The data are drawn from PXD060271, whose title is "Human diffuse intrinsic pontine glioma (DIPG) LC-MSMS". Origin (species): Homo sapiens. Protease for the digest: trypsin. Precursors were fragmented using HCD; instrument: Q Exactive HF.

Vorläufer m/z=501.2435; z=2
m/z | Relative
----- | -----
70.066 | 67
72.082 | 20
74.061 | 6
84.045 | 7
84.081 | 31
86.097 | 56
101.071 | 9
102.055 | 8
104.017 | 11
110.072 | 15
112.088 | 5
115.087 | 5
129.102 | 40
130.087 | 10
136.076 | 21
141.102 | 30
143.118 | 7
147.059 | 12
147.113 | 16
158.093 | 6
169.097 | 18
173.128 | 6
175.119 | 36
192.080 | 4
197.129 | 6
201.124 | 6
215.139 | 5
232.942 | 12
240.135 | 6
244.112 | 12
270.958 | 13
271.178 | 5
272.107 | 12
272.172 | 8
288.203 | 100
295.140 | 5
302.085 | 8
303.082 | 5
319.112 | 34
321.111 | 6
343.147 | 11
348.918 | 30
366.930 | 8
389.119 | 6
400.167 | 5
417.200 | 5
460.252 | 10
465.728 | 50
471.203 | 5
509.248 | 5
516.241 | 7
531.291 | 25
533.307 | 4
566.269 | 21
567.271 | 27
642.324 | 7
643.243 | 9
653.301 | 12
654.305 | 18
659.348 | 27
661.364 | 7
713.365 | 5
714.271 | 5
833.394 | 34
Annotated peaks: {"70.066": "imm. P", "84.045": "imm. Q-NH3", "86.097": "imm. L/I", "101.071": "imm. Q", "112.088": "imm. R-NH3", "141.102": "a2", "158.093": "y1-NH3", "169.097": "b2", "175.119": "y1", "244.112": "internal PC[Propionamide]-CO", "271.178": "y2-NH3", "272.107": "internal PC[Propionamide]", "288.203": "y2", "343.147": "b3", "400.167": "internal PC[Propionamide]Q", "417.200": "y7++", "460.252": "y4", "465.728": "y8++", "471.203": "b4", "531.291": "y5", "642.324": "y6-NH3", "659.348": "y6", "833.394": "y7"}
Putative peptide: APC[Propionamide]QAGDLR, probable, 90%
Modifications: propionamide on C3
Formula: C40H68N14O14S
Calculated monoisotopic mass: 1000.4760 Da
Precursor error: -3.6 ppm
Explained intensity: 52%
Protein's organism: Homo sapiens
Order not fixed by the main ion series: G6-D7